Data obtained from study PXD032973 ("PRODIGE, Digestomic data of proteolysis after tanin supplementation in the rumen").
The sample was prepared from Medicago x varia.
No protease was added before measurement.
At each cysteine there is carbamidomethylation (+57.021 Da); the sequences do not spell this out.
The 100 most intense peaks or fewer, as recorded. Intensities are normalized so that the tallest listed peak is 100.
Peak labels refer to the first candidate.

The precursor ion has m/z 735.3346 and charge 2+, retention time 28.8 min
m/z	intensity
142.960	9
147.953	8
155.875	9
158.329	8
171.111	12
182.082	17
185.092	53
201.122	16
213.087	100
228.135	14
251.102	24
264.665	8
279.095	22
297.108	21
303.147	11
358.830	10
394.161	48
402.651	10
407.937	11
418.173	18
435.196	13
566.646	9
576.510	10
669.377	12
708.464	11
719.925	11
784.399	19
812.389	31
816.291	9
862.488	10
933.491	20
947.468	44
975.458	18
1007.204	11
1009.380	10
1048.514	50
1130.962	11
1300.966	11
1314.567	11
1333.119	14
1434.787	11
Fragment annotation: 182.082 [y1 +Y], 297.108 [y2 +D], 394.161 [y3 +P], 279.095 [b2 +DY], 435.196 [b3 +R], 812.389 [b6 +LTY], 975.458 [b7 +Y], 418.173 [b3-NH3], 251.102 [a2], 784.399 [a6], 947.468 [a7]
Hits:
  DYRLTYYTPDY, 0.99
Formula: C69H92N14O22
Monoisotopic mass: 1468.6511 Da
Share of listed intensity explained: 36%
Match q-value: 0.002
Observed mass: 1468.655 Da
Order not shown by the fragments: D1-Y2, L4-Y6